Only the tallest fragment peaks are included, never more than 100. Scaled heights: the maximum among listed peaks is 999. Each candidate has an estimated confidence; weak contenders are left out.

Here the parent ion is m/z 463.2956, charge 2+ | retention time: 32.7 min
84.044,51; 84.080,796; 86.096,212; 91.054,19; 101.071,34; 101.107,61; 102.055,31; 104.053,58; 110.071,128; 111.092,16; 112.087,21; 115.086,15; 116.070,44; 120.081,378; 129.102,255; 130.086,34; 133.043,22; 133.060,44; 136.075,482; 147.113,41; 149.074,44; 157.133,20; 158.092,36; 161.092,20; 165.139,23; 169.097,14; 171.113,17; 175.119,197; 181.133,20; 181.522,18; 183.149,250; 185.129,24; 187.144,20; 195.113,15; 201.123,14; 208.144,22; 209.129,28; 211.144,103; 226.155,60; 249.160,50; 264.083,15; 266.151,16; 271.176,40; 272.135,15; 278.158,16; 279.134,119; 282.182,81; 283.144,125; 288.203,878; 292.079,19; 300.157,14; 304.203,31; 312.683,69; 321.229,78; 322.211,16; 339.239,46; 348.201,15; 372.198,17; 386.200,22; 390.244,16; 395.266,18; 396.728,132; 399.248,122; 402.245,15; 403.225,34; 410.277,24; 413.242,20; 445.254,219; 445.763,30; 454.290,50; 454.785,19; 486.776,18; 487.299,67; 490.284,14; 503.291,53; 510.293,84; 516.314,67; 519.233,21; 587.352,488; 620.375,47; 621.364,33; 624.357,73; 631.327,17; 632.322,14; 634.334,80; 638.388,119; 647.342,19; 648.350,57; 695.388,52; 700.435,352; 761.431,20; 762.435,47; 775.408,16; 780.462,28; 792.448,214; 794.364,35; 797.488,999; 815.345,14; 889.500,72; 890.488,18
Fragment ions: 175.119 y1 | 288.203 y2 | 516.314 y4 | 587.352 y5 | 700.435 y6 | 797.488 y7 | 399.248 y7++ | 226.155 b2 | 339.239 b3 | 410.277 b4 | 638.388 b6 | 158.092 y1-NH3 | 271.176 y2-NH3 | 386.200 y3-NH3 | 780.462 y7-NH3 | 390.244 y7-H2O++ | 208.144 b2-H2O | 209.129 b2-NH3 | 321.229 b3-H2O | 322.211 b3-NH3 | 620.375 b6-H2O | 621.364 b6-NH3 | 101.107 a1 | 454.290 precursor-H2O++ | 454.785 precursor-NH3++ | 157.133 internal IA-CO | 183.149 internal PI-CO | 185.129 internal IA | 211.144 internal PI | 282.182 internal PIA | 300.157 internal ALD | 395.266 internal PIAL | 413.242 internal IALD | 510.293 internal PIALD | 84.080 imm K-NH3 | 86.096 imm L/I | 112.087 imm R-NH3
Putative IDs: {"KPIALDLR": "99%"}
Molecular formula: C42H76N12O11; Precursor mass error: +1.1 ppm; Cleavages seen: 6 of 7; Taxon: Toxoplasma gondii; Residues the ladder does not order: L5-D6

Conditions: Sample from Toxoplasma gondii ME49. Conditions of this sample: strain: ME49; extract: in-gel tryptic digest. The digestion used trypsin. Note that the instrument was Orbitrap Eclipse.